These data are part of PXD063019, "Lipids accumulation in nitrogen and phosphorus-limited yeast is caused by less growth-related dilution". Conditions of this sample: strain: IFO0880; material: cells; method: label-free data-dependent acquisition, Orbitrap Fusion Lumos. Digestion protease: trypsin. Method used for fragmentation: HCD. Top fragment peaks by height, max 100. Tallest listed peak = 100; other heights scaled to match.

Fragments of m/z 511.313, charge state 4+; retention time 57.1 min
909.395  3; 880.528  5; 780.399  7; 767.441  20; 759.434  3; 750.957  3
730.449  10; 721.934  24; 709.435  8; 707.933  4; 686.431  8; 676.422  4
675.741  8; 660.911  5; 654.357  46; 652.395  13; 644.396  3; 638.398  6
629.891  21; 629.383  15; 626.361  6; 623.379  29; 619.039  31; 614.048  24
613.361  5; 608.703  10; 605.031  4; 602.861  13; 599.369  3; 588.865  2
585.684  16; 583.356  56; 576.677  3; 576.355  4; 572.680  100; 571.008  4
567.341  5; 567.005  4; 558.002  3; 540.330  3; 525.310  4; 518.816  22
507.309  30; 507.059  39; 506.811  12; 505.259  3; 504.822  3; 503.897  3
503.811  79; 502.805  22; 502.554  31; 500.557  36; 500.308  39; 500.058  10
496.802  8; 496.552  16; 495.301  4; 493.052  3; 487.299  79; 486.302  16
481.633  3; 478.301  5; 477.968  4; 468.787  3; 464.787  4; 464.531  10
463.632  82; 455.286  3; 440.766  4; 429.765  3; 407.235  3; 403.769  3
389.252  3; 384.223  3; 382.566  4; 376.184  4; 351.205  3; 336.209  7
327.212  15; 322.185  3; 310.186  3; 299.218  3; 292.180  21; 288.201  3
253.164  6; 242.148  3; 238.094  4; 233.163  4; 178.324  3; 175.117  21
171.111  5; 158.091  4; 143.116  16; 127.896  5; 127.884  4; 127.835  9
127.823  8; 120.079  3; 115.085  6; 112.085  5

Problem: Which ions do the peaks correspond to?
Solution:
mz,ion
175.117,y1
288.201,y2
389.252,y3
486.302,y4
583.356,y5
292.180,y5^2
455.286,y8^2
503.811,y9^2
336.209,y9^3
638.398,y11^2
463.632,y12^3
540.330,y14^3
572.680,y15^3
429.765,y15^4
468.787,y16^4
171.111,b2
327.212,b3
525.310,b5
654.357,b6
767.441,b7
384.223,b7^2
880.528,b8
440.766,b8^2
518.816,b9^2
567.341,b10^2
602.861,b11^2
652.395,b12^2
730.449,b13^2
487.299,b13^3
585.684,b16^3
623.379,b17^3
158.091,y1-17
495.301,y9-17^2
629.891,y11-17^2
686.431,y12-17^2
750.957,y13-17^2
310.186,b3-17
407.235,b4-17
507.309,b5-18
721.934,b13-17^2
143.116,a2
299.218,a3
626.361,a6
506.811,parent-18^4
507.059,parent-17^4
112.085,imm. R-17

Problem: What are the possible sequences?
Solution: GLRPTELLRPAVRPPTIR, probability 0.99